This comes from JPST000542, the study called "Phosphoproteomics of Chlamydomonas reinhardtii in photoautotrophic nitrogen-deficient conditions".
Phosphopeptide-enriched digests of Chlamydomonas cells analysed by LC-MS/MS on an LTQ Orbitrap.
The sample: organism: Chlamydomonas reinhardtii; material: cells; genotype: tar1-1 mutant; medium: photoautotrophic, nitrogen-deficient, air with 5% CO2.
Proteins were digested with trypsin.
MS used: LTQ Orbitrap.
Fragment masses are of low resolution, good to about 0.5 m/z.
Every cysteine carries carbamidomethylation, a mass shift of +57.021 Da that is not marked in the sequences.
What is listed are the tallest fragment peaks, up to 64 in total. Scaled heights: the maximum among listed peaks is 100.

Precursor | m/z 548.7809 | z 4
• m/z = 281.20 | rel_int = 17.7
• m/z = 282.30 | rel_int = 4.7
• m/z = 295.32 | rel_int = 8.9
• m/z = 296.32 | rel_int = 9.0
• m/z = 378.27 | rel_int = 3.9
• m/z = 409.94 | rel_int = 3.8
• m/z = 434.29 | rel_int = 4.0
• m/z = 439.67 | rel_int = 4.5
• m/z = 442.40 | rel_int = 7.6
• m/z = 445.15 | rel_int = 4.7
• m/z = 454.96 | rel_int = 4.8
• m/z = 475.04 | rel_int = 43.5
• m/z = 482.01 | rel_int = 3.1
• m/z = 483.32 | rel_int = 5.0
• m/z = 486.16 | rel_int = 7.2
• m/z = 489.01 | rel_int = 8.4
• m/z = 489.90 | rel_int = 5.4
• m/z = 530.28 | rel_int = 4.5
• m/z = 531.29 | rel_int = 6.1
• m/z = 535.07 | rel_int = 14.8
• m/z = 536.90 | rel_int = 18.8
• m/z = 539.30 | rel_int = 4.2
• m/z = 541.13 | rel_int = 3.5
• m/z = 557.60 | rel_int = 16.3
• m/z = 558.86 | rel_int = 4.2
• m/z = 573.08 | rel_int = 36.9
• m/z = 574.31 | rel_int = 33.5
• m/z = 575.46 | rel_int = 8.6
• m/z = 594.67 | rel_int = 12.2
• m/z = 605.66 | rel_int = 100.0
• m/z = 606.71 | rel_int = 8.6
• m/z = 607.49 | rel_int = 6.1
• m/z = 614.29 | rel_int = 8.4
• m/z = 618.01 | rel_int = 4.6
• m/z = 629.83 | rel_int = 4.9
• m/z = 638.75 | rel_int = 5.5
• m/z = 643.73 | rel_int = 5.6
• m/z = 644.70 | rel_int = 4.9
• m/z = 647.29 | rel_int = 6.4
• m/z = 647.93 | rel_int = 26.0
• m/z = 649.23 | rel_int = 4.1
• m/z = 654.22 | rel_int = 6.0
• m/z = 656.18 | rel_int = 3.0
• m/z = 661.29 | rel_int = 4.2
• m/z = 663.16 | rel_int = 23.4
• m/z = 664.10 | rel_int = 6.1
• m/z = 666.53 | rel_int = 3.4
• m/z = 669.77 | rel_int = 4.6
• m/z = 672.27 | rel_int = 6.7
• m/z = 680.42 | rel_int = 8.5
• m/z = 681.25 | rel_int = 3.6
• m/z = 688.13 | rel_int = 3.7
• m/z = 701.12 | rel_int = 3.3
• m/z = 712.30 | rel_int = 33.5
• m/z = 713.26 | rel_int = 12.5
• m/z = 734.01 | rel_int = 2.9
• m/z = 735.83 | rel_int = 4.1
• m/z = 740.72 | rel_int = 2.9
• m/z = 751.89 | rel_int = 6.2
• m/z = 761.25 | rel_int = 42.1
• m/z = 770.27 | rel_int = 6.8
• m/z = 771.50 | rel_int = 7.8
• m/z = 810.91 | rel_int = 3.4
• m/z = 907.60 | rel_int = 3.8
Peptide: GPGS[Phospho]PPVPVLHS[Phospho]PPRPLTVK - 0.90; GPGS[Phospho]PPVPVLHSPPRPLT[Phospho]VK - 0.10
Modifications: phosphorylation on S4 and phosphorylation on S12 | Elemental formula: C94H156N26O30P2 | Calculated monoisotopic mass: 2191.0956 Da | Precursor error: -0.5 ppm | Intensity explained: 36% | Backbone bonds with an ion: 3 of 19 | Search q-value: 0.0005 | Precursor neutral mass: 2191.094 Da | Residues whose order the peaks leave open: G1-P6, V9-K20
Annotation, assuming the first: 712.30 y12 2+, 761.25 y13 2+, 573.08 b6, 672.27 b7, 539.30 y5-H2O, 489.01 y9-H3PO4 2+, 281.20 b4-H3PO4, 770.27 b9-H3PO4, 594.67 b12-H3PO4 2+, 475.04 b6-H3PO4 or y13-H3PO4 3+, 557.60 y10-H3PO4 2+ or y5, 663.16 y11 2+ or y12-H3PO4 2+